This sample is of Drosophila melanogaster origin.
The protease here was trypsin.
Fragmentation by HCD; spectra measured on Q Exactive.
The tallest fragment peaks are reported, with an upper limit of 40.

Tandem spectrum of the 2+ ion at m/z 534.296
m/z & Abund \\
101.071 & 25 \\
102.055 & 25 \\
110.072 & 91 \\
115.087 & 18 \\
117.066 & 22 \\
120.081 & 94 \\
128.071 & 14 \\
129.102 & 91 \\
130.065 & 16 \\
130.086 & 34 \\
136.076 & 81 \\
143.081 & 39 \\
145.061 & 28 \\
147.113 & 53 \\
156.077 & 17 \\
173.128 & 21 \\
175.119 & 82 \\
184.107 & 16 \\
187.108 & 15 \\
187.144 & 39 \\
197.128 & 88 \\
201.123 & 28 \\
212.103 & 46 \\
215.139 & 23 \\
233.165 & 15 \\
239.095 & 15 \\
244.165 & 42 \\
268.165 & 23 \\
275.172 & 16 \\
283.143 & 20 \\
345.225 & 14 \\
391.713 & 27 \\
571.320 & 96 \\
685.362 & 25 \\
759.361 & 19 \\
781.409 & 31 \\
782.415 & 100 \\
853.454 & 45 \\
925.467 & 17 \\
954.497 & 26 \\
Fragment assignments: y1 +R at 175.12, y3 +AV at 345.23, y5 +PE at 571.32, y6 +N at 685.36, y7 +P at 782.42, y7²⁺ at 391.71, y8 +A at 853.45, y9 +T at 954.50, b2 +IT at 215.14, b2-H2O at 197.13, b3-H2O at 268.17, a2 at 187.14, immonium E at 102.06
Proposed peptides:
1) ITAPNPEAVR | 99%
PTMs: none
Calculated mass: 1066.5771 Da
Matched intensity: 40%
Cleavages seen: 7 of 9
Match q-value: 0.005